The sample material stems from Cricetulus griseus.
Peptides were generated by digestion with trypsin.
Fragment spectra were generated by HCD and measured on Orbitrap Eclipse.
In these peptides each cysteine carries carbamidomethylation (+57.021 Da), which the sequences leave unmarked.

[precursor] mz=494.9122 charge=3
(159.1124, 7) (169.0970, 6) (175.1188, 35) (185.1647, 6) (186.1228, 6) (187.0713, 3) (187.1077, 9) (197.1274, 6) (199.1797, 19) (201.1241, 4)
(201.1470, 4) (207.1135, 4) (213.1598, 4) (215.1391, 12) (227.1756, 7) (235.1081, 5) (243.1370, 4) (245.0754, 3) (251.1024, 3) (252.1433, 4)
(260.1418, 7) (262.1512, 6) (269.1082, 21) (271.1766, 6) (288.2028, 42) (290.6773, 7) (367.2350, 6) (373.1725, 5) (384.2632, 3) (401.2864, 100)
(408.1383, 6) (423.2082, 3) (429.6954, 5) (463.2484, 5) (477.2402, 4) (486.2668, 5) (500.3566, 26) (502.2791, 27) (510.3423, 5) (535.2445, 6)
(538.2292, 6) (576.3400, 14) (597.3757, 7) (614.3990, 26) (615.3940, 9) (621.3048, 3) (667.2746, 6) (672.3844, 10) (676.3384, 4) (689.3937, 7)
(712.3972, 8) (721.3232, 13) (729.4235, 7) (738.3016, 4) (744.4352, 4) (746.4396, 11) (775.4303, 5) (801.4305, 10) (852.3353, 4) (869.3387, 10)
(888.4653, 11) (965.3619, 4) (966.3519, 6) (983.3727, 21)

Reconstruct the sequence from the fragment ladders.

The precursor is at m/z 494.9122, its charge is 3+, and its neutral mass is 1481.715 Da.

The y ladder begins at 19.018 (water plus a proton) and is read from the C-terminus:
y1 175.1188: +156.1010 = R
y2 288.2028: +113.0840 = L/I
y3 401.2864: +113.0836 = L/I
y4 500.3566: +99.0702 = V
y5 614.3990: +114.0424 = N
y6 729.4235: +115.0245 = D
What is left from the last y ion to MH+: 753.30 = a gap, left open

The b ladder begins at 1.007 (a proton) and is read from the N-terminus:
b2 260.1418: +259.1345 = maybe K + M; order not shown
b3 423.2082: +163.0664 = Y
b4 538.2292: +115.0210 = D
b5 667.2746: +129.0454 = E
b7 869.3387: +202.0641 = maybe A + M, or D + S; order not shown
b8 983.3727: +114.0340 = N

The complement of y 729.4235 lies 87.03 from b 667.2746: S

These steps get as far as [gap 259.1345]YDESDNVLLR, leaving the gaps open. Read L as L or I.

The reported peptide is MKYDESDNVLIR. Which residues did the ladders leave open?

MK weighs 259.135, for the gap of 259.1345.
Total: 1481.718 Da calculated, 1481.715 Da from the precursor.

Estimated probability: 99%
Fragment assignments: 175.1188 = y1, 185.1647 = int VL-CO, 199.1797 = int LI-CO, 201.1470 = y3++, 213.1598 = int VL, 227.1756 = int LI, 245.0754 = int DE, 260.1418 = b2, 271.1766 = y2-NH3, 288.2028 = y2, 384.2632 = y3-NH3, 401.2864 = y3, 408.1383 = int YDE, 423.2082 = b3, 500.3566 = y4, 538.2292 = b4, 597.3757 = y5-NH3, 614.3990 = y5, 667.2746 = b5, 676.3384 = y11++, 712.3972 = y6-NH3, 729.4235 = y6, 869.3387 = b7, 965.3619 = b8-H2O, 966.3519 = b8-NH3, 983.3727 = b8